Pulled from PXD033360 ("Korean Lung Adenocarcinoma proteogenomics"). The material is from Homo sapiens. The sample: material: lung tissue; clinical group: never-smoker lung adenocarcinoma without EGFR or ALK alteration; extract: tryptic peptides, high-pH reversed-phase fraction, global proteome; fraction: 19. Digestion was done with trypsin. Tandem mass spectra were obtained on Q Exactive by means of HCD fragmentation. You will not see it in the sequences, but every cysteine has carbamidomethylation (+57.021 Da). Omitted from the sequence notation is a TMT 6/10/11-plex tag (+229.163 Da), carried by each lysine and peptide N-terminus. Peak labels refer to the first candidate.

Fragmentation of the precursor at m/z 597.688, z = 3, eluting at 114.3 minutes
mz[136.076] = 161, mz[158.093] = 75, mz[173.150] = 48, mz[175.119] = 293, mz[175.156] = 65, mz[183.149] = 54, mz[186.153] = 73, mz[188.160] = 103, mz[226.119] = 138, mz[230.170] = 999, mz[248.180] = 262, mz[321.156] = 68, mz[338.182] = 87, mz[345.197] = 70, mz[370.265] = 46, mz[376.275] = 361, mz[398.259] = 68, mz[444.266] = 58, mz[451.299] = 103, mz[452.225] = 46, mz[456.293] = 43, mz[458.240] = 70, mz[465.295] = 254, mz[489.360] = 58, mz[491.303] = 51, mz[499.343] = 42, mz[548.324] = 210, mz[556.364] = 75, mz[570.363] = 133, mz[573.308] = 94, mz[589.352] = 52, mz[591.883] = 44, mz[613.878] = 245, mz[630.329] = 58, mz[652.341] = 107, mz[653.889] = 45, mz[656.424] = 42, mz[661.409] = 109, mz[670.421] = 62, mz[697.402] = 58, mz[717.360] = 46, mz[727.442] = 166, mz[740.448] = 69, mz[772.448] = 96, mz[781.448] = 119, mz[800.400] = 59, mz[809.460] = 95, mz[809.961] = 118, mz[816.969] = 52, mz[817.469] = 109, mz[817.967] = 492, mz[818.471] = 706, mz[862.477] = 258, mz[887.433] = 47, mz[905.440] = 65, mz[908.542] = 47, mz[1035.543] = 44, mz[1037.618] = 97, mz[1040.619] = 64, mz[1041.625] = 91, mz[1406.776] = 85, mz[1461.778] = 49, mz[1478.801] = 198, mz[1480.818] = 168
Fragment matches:
175.119 y1
338.182 y2
452.225 y3
652.341 y5
862.477 y7
653.889 y9^2
697.402 y10^2
398.259 b2
465.295 b5^2
570.363 b7^2
613.878 b8^2
670.421 b9^2
727.442 b10^2
158.093 y1-NH3
321.156 y2-NH3
456.293 b5-H2O^2
370.265 a2
136.076 Y immonium
230.170 tag ion
Proposed peptides:
1. PASSKPISINYR - 0.99
PTMs: only the fixed ones | Calculated monoisotopic mass: 1790.0456 Da | Specificity: one end was not made by the enzyme | Residues the ladder does not order: P1-A2, S4-K5, P6-I7